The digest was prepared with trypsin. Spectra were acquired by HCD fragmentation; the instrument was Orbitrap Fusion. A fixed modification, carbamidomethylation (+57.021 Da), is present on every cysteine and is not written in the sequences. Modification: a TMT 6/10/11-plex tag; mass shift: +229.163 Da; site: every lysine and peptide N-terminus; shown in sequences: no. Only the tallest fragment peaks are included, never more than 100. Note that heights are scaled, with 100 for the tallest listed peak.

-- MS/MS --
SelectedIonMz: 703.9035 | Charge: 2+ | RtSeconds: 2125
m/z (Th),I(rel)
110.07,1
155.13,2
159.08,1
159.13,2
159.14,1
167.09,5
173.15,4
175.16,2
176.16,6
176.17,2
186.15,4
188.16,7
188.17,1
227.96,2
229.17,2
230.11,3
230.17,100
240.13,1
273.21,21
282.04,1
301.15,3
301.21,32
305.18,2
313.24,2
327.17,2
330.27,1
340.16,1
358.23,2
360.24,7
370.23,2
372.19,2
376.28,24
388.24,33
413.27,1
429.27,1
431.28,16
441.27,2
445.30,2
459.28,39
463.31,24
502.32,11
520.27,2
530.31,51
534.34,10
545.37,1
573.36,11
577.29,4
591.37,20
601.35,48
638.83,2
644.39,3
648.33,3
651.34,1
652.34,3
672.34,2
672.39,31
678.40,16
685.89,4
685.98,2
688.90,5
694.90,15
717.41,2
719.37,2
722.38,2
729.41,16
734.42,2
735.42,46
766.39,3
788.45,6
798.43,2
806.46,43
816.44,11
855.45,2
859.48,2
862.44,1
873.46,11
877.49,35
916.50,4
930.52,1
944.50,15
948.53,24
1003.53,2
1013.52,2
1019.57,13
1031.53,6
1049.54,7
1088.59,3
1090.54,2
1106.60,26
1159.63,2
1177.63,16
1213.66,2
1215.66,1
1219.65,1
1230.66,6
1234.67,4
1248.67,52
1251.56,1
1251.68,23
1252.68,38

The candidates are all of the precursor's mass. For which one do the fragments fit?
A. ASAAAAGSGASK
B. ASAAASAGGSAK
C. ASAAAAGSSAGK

A, that is, ASAAAAGSGASK. Matched b and y ions: 22 for A, 16 for B and 18 for C.

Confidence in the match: 99%
Explained peaks: int SA (159.08), int SAA (230.11), intact tag (230.17), a1 (273.21), int SAAA (301.15), b1 (301.21), a2 (360.24), b2-H2O (370.23), y1 (376.28), b2 (388.24), a3 (431.28), b3-H2O (441.27), y2-H2O (445.30), b3 (459.28), y2 (463.31), a4 (502.32), b4 (530.31), y3 (534.34), y4-H2O (573.36), y4 (591.37), b5 (601.35), a6 (644.39), b6 (672.39), y5 (678.40), prec-H2O++ (694.90), y6-H2O (717.41), b7 (729.41), y6 (735.42), y7-H2O (788.45), b8-H2O (798.43), y7 (806.46), b8 (816.44), b9-H2O (855.45), y8-H2O (859.48), b9 (873.46), y8 (877.49), a10 (916.50), y9-H2O (930.52), b10 (944.50), y9 (948.53), a11 (1003.53), b11-H2O (1013.52), y10 (1019.57), b11 (1031.53), y11-H2O (1088.59), y11 (1106.60)